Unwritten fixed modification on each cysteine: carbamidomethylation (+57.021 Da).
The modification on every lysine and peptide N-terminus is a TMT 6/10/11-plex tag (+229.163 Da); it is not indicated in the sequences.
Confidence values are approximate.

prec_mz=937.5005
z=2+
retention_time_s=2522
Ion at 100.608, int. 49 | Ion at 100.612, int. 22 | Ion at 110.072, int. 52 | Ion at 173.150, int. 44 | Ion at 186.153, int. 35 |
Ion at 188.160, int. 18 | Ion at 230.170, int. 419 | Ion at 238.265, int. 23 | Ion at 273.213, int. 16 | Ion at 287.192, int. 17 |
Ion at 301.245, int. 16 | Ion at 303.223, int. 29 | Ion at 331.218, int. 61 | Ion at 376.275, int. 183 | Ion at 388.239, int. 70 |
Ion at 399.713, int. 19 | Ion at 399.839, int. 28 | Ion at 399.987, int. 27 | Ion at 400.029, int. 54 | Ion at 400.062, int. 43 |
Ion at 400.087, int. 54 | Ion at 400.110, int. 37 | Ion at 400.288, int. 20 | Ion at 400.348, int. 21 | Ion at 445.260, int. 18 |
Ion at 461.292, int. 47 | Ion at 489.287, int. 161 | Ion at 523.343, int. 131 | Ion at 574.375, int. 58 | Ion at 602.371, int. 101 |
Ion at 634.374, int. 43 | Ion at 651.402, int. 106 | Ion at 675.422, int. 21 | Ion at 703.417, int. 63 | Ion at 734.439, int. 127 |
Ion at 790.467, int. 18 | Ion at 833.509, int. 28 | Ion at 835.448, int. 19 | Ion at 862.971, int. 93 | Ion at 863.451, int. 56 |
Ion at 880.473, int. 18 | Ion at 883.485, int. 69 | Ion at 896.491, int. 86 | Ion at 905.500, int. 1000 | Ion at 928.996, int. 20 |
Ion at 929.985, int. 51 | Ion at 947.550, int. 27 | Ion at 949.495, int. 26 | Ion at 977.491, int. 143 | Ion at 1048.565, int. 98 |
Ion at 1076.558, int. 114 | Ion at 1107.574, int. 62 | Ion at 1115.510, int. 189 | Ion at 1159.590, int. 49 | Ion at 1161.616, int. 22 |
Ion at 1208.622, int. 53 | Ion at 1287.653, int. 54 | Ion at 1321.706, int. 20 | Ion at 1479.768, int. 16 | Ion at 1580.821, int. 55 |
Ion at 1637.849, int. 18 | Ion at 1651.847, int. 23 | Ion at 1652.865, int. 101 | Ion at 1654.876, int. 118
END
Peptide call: TGTLTCNVM(ox)QFK [0.99]
Mods: oxidation on M9
Formula: C75[13C]8H138N18[15N]2O24S2
Monoisotopic mass: 1872.9843 Da
Bond coverage: 11 of 11
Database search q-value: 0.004
Protein: Phospholipid-transporting ATPase (Atp8a1, A6JDA0)
Location: 411-422
Order not shown by the fragments: none
Peak identities: y(1) (376.275), y(2) (523.343), y(3) (651.402), b(1) (331.218), b(2) (388.239), b(3) (489.287), b(4) (602.371), b(5) (703.417), b(6) (863.451), b(7) (977.491), b(8) (1076.558), y(3)-NH3 (634.374), y(4)-CH4SO (734.439), y(5)-CH4SO (833.509), y(5)-NH3 (880.473), y(6)-CH4SO (947.550), y(7)-CH4SO (1107.574), y(8)-CH4SO (1208.622), y(9)-CH4SO (1321.706), b(9)-CH4SO (1159.590), b(10)-CH4SO (1287.653), a(1) (303.223), a(3) (461.292), a(4) (574.375), a(5) (675.422), a(6) (835.448), a(7) (949.495), a(8) (1048.565), prec-CH4SO++ (905.500), intact tag (230.170)

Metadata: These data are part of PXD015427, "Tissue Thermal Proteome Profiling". The sample originates from Rattus norvegicus. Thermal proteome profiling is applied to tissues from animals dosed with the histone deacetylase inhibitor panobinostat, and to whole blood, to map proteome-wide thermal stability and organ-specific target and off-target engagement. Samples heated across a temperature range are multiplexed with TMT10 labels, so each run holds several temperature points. The protein sample was treated with trypsin for digestion. Spectra were acquired by HCD fragmentation; the instrument was Q Exactive.